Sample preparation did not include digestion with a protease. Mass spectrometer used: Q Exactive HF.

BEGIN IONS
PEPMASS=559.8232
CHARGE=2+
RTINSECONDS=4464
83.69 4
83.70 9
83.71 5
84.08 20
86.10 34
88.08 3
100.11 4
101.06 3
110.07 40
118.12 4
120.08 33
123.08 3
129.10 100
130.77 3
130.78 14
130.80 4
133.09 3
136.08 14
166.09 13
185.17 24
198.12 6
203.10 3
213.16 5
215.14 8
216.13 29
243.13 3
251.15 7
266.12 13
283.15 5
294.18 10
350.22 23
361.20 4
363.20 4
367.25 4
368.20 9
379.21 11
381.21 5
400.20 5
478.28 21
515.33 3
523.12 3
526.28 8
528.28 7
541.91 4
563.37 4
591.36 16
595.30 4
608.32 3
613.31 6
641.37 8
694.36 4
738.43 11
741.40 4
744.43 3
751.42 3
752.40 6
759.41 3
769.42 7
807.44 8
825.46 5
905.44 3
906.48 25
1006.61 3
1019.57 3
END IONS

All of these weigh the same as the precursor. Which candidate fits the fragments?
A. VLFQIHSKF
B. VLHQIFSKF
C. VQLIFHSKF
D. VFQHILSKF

B. The matched b and y ions number 9 for A, 14 for B, 6 for C and 7 for D.

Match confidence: very high, 99%
Peak labels: 84.08 is imm(K-NH3), 86.10 is imm(L/I), 110.07 is imm(H), 120.08 is imm(F), 166.09 is y1, 185.17 is a2, 198.12 is internal-SK-H2O, 213.16 is b2, 216.13 is internal-SK, 251.15 is internal-LH, 266.12 is internal-HQ, 294.18 is y2, 350.22 is b3, 363.20 is y3-H2O, 379.21 is internal-LHQ, 381.21 is y3, 478.28 is b4, 526.28 is internal-HQIF, 528.28 is y4, 563.37 is a5, 591.36 is b5, 641.37 is y5, 738.43 is b6, 751.42 is y6-H2O, 752.40 is y6-NH3, 769.42 is y6, 825.46 is b7, 906.48 is y7, 1019.57 is y8